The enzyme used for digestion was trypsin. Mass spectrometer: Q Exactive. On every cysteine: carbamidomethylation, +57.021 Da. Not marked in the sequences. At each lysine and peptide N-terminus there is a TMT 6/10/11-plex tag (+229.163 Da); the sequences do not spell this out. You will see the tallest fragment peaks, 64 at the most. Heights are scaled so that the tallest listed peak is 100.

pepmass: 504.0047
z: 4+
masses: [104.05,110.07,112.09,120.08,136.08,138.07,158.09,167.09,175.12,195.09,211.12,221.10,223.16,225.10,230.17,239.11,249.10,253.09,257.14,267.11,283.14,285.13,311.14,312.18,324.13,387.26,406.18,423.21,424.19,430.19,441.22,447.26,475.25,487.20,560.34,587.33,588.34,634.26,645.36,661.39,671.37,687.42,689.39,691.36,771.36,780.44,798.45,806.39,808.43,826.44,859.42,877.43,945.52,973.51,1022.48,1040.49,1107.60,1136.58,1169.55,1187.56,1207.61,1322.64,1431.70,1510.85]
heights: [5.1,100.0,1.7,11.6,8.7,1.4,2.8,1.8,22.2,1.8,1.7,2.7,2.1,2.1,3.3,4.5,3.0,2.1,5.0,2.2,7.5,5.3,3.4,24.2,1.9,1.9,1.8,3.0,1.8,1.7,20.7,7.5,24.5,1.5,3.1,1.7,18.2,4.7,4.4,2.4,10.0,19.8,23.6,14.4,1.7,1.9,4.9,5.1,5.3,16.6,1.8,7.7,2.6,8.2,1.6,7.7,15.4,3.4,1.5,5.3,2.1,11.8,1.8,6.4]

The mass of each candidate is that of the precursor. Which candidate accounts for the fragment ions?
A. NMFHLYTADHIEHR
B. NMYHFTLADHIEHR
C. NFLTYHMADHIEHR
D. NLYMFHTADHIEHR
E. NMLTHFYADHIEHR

Pick E, NMLTHFYADHIEHR. Matched fragment ions of the b and y series: 10 for A, 10 for B, 9 for C, 9 for D and 16 for E.

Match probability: 0.99
Peak assignments: imm(M) at 104.05 | imm(H) at 110.07 | imm(R-NH3) at 112.09 | imm(F) at 120.08 | imm(Y) at 136.08 | y(1)-NH3 at 158.09 | y(1) at 175.12 | int. TH-CO at 211.12 | int. TH-H2O at 221.10 | int. DH-CO at 225.10 | cleaved tag at 230.17 | int. TH at 239.11 | int. EH-H2O at 249.10 | int. DH at 253.09 | int. HF-CO at 257.14 | int. EH at 267.11 | int. FY-CO at 283.14 | int. HF at 285.13 | int. FY at 311.14 | y(2) at 312.18 | int. ADH at 324.13 | y(3)-H2O at 423.21 | y(3)-NH3 at 424.19 | y(3) at 441.22 | a(2) at 447.26 | b(2) at 475.25 | int. YADH at 487.20 | a(3) at 560.34 | b(3) at 588.34 | a(4) at 661.39 | b(4)-H2O at 671.37 | b(4) at 689.39 | y(5) at 691.36 | a(5) at 798.45 | y(6) at 806.39 | b(5)-H2O at 808.43 | b(5) at 826.44 | y(7)-H2O at 859.42 | y(7) at 877.43 | a(6) at 945.52 | b(6) at 973.51 | y(8)-H2O at 1022.48 | y(8) at 1040.49 | b(7) at 1136.58 | y(9)-H2O at 1169.55 | y(9) at 1187.56 | b(8) at 1207.61 | b(9) at 1322.64